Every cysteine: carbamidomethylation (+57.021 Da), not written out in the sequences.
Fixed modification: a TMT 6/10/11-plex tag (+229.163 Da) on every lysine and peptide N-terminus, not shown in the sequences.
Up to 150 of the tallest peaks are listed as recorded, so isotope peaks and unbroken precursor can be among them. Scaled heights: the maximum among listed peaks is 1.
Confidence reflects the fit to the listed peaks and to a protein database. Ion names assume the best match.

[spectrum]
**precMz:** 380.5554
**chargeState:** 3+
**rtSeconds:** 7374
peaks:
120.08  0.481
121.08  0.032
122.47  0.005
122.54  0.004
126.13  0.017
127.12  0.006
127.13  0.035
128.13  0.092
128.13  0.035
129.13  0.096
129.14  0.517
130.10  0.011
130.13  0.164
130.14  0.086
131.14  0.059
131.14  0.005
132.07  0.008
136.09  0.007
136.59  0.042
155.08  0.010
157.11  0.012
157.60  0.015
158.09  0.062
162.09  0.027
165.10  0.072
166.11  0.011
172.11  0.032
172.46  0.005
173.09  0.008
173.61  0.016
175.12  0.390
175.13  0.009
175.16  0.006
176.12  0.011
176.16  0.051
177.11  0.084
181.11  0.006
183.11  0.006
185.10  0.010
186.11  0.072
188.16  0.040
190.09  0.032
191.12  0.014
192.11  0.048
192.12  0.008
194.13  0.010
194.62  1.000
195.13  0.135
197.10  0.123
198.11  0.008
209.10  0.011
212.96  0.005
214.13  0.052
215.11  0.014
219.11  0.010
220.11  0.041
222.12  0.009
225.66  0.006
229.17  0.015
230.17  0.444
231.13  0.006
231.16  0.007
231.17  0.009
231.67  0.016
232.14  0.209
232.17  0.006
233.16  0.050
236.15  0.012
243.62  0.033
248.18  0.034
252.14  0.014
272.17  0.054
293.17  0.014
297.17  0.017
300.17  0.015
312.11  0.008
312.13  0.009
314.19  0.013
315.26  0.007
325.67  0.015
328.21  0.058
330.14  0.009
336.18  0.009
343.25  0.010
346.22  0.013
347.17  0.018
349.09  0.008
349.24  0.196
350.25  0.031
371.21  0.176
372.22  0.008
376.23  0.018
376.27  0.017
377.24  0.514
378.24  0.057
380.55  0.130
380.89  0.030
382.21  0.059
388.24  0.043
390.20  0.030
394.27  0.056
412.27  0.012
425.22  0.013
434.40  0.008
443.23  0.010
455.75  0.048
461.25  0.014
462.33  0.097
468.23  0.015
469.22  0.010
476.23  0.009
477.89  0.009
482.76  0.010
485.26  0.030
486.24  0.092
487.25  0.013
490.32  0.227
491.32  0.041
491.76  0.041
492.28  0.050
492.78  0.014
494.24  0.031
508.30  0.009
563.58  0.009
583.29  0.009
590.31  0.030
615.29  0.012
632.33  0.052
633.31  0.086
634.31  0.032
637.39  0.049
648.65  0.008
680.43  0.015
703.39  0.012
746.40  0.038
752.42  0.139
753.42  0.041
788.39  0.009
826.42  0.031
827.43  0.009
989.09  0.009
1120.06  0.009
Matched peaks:
175.12 y1
166.11 y2 2+
388.24 y3
194.62 y3 2+
252.14 y4 2+
325.67 y5 2+
382.21 y6 2+
377.24 b1
490.32 b2
637.39 b3
752.42 b4
157.11 y1-H2O
158.09 y1-NH3
314.19 y2-NH3
157.60 y2-NH3 2+
371.21 y3-NH3
186.11 y3-NH3 2+
485.26 y4-H2O
486.24 y4-NH3
243.62 y4-NH3 2+
632.33 y5-H2O
633.31 y5-NH3
746.40 y6-NH3
349.24 a1
462.33 a2
380.55 p 3+
214.13 int. GR
476.23 int. FDGR
120.08 imm F
230.17 tag ion
126.13 tag reporter
127.12 tag reporter
127.13 tag reporter
128.13 tag reporter
128.13 tag reporter
129.13 tag reporter
129.14 tag reporter
130.13 tag reporter
130.14 tag reporter
131.14 tag reporter
131.14 tag reporter
121.08 imm F M+1
176.12 y1 M+1
195.13 y3 2+ M+1
231.17 tag ion M+1
350.25 a1 M+1
372.22 y3-NH3 M+1
378.24 b1 M+1
380.89 p 3+ M+1
487.25 y4-NH3 M+1
491.32 b2 M+1
634.31 y5-NH3 M+1
753.42 b4 M+1
ID: FIFDGRR
Confidence in the match: 0.99
Modified residues: only the fixed ones
Explained intensity: 75%
Bonds covered: 6 of 6
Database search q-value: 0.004
Taxon: Homo sapiens
Peptide ends: one end was not made by the enzyme

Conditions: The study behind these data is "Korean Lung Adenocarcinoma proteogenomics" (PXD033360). organism=Homo sapiens. Sample conditions: material: lung tissue; clinical group: never-smoker lung adenocarcinoma without EGFR or ALK alteration; extract: tryptic peptides, high-pH reversed-phase fraction, global proteome; fraction: 22. The sample was digested using trypsin. Note that the data were acquired on Q Exactive with HCD fragmentation.